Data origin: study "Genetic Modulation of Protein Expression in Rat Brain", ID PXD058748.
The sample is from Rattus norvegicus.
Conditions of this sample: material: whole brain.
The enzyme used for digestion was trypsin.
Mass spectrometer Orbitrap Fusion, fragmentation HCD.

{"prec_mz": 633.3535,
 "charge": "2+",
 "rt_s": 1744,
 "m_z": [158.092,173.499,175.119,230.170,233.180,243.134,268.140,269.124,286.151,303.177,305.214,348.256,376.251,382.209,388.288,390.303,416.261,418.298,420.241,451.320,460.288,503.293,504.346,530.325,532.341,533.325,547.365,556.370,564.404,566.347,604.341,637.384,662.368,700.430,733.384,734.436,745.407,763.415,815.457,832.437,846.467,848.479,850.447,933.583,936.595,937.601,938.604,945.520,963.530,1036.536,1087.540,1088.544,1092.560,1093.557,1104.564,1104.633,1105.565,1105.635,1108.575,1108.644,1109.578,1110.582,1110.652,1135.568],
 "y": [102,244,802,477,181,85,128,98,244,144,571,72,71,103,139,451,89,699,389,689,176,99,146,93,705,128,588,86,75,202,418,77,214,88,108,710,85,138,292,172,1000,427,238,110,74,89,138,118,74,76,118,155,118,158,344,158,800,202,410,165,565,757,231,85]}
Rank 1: [TMTpro]-DIETSLQR
Reliability: 0.99
Mods: a TMTpro tag on the N-terminus
Share of listed intensity explained: 30%
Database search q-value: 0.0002
Protein's organism: Rattus norvegicus
Neutral mass: 1264.692 Da
Peak identities: y1-NH3 = 158.092 | y1 = 175.119 | y2-NH3 = 286.151 | y2 = 303.177 | cleaved tag = 305.214 | y3 = 416.261 | b1 = 420.241 | y4 = 503.293 | b2 = 533.325 | y5 = 604.341 | b3 = 662.368 | y6 = 733.384 | b4-H2O = 745.407 | b4 = 763.415 | b5-H2O = 832.437 | y7 = 846.467 | b5 = 850.447 | b6-H2O = 945.520 | b6 = 963.530